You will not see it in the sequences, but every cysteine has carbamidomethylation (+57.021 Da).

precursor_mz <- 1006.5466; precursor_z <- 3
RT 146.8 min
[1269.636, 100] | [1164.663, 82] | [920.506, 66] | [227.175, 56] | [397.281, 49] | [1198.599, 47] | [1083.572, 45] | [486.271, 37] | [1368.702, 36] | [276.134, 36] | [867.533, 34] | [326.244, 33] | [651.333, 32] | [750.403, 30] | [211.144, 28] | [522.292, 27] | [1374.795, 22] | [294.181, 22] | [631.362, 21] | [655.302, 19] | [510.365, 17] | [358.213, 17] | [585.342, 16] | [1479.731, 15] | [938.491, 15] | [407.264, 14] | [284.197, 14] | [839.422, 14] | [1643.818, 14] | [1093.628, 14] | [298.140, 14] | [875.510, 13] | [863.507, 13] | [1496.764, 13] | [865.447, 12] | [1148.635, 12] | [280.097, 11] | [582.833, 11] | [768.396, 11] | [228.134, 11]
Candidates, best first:
#1 IIVAINKDPEAPIFQVADYGLVEDLFK | 99%
Modified residues: none; Precursor error: +0.6 ppm; Share of listed intensity explained: 89%; Source protein: Electron transfer flavoprotein subunit alpha (NEMVEDRAFT_v1g181047, A7RR94); Protein positions: 303-329; Taxon: Nematostella vectensis; Measured neutral mass: 3016.618 Da
Matched peaks: int. PI = 211.144; b2+ = 227.175; int. IN = 228.134; int. FQ = 276.134; int. IVA = 284.197; y2+ = 294.181; int. PEA = 298.140; b3+ = 326.244; int. PIF = 358.213; b4+ = 397.281; y3+ = 407.264; int. PIFQ = 486.271; b5+ = 510.365; y4+ = 522.292; b11++ = 582.833; int. PIFQV = 585.342; b12++ = 631.362; y5+ = 651.333; y6+ = 750.403; b8+ = 867.533; y8+ = 920.506; y9+ = 1083.572; b10+ = 1093.628; b11+ = 1164.663; y10+ = 1198.599; y11+ = 1269.636; y12+ = 1368.702; b13+ = 1374.795; y13-NH3+ = 1479.731; y13+ = 1496.764; y14+ = 1643.818

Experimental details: The origin of the sample is Nematostella vectensis. Protein digestion was performed with trypsin. The spectra come from Q Exactive, and fragmentation was by HCD.